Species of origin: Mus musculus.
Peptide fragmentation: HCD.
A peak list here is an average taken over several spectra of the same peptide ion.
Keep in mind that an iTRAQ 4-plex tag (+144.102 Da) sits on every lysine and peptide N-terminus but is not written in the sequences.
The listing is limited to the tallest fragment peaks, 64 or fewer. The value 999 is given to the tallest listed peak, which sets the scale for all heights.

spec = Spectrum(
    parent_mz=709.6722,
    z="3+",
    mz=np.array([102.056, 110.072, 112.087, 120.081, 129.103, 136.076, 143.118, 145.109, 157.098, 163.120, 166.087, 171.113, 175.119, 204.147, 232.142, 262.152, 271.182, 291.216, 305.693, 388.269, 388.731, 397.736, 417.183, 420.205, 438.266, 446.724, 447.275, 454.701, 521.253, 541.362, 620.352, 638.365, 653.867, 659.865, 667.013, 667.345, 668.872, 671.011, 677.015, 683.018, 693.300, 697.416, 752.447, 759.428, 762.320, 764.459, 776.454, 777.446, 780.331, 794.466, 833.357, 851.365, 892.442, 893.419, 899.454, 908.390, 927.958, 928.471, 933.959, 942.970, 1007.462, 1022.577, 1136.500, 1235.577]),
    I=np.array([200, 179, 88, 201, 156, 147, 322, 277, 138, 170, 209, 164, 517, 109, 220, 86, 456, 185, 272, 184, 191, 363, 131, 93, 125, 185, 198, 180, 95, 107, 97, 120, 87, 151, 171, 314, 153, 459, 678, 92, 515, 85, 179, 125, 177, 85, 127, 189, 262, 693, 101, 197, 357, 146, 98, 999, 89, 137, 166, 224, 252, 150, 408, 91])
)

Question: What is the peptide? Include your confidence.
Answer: SMGTGDSAGVEVPSS[+79.9663]PLRR
Chance of being right: 0.90
Close rivals: SMGTGDSAGVEVPS[+79.9663]SPLRR (0.05)
The peaks do not settle the modification site.

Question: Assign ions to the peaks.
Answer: 102.056 = imm. E | 112.087 = imm. R-NH3 | 129.103 = int. GV-CO | 145.109 = tag ion | 157.098 = int. GV | 175.119 = y1 | 204.147 = a1 | 232.142 = b1 | 271.182 = y4^2 | 305.693 = y5-H3PO4^2 | 397.736 = y7-H3PO4^2 | 420.205 = b3 | 446.724 = y7^2 | 447.275 = y8-H3PO4^2 | 521.253 = b4 | 541.362 = y4 | 668.872 = y13-H3PO4^2 | 677.015 = parent-H3PO4^3 | 693.300 = b6 | 697.416 = y6-H3PO4 | 762.320 = b7-H2O | 780.331 = b7 | 794.466 = y7-H3PO4 | 833.357 = b8-H2O | 851.365 = b8 | 892.442 = y7 | 899.454 = y18-H3PO4^2 | 908.390 = b9 | 927.958 = b18-H3PO4^2 | 928.471 = b18-H3PO4^2 isotope | 1007.462 = b10 | 1022.577 = y9-H3PO4 | 1136.500 = b11 | 1235.577 = b12

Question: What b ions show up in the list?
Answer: b1, b3, b4, b6, b7, b8, b9, b10, b11 and b12.

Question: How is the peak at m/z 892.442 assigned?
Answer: You are looking at y7 at m/z 892.442, which corresponds to the last 7 residues (PSSPLRR), charge 1+.

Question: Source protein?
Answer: Zinc finger C3HC-type protein 1 (Zc3hc1, Q80YV2), residues 380 to 398.